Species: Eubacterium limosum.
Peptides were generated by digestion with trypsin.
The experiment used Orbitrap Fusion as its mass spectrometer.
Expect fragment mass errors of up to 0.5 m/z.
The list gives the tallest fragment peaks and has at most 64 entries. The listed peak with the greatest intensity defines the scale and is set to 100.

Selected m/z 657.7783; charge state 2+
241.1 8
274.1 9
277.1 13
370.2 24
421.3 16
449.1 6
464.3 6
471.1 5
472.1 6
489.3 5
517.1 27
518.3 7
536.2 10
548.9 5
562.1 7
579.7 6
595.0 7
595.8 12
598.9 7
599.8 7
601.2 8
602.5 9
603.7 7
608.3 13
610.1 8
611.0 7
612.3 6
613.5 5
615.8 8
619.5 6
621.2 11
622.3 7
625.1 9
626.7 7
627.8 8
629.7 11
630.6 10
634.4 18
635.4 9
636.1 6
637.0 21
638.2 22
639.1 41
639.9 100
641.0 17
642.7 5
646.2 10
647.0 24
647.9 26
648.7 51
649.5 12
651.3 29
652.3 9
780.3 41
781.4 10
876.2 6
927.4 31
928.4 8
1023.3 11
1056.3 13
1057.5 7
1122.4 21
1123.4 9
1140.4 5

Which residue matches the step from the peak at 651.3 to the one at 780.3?
The gap amounts to 129.0; the matching residue is glutamate (E) at residue mass 129.0.

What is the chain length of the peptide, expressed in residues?
Peptide length = 10 residues.

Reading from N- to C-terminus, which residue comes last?
Arginine, R.

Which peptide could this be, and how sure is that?
EEEFEDDFVR - very strong, 99%

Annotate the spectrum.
{"b2-H2O": 241.1, "y2": 274.1, "b3-H2O": 370.2, "y3": 421.3, "y7++": 464.3, "b4-H2O": 517.1, "y4": 536.2, "b5-H2O": 646.2, "precursor-H2O++": 648.7, "y5": 651.3, "y5 M+1": 652.3, "y6": 780.3, "y6 M+1": 781.4, "b7-H2O": 876.2, "y7": 927.4, "y7 M+1": 928.4, "b8-H2O": 1023.3, "y8": 1056.3, "y8 M+1": 1057.5, "b9-H2O": 1122.4, "b9-H2O M+1": 1123.4, "b9": 1140.4}

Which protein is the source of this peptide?
Type 1 encapsulin shell protein (B2M23_19830, A0AAC9W508), residues 58 to 67; the same sequence is also encoded elsewhere (other genes: 2).

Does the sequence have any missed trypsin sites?
No.

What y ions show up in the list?
y2, y3, y4, y5, y6, y7 and y8.